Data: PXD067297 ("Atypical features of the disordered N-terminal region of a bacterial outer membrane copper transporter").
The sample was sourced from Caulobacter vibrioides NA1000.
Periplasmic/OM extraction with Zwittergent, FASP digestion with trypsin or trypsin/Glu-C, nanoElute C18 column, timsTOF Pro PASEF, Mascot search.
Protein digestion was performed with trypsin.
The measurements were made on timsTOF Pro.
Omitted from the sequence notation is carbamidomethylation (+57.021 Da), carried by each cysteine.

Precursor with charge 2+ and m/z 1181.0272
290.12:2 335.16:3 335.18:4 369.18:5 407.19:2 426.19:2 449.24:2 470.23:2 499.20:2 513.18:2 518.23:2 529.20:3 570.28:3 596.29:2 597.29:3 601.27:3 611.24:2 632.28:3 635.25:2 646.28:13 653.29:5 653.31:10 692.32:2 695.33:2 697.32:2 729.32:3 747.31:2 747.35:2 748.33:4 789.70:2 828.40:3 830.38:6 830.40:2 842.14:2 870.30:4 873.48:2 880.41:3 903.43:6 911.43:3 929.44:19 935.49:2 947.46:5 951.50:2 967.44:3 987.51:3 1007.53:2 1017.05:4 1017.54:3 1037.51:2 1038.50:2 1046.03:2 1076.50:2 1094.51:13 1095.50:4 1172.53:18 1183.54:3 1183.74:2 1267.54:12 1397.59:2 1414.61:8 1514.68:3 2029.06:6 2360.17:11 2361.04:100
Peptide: DATVQMTTVFGDGAADQGGGFMGK
Certainty: probable
Precursor mass error: -0.6 ppm
Intensity explained: 38%
Protein: AIM24 family protein (CCNA_01172, A0A0H3C5S8)
Protein positions: 56-79
Taxon: Caulobacter vibrioides
Identified fragments: y3 335.18 | b4-H2O 369.18 | int. TTVF 449.24 | y6 596.29 | b6 646.28 | y7 653.31 | b7-H2O 729.32 | b7 747.35 | y16-H2O^2 748.33 | b8-H2O 830.38 | b9-H2O 929.44 | b9 947.46 | y10 967.44 | b10-H2O 1076.50 | b10 1094.51 | y12 1095.50 | precursor-NH3^2 1172.53 | y14 1267.54 | y15-NH3 1397.59 | y15 1414.61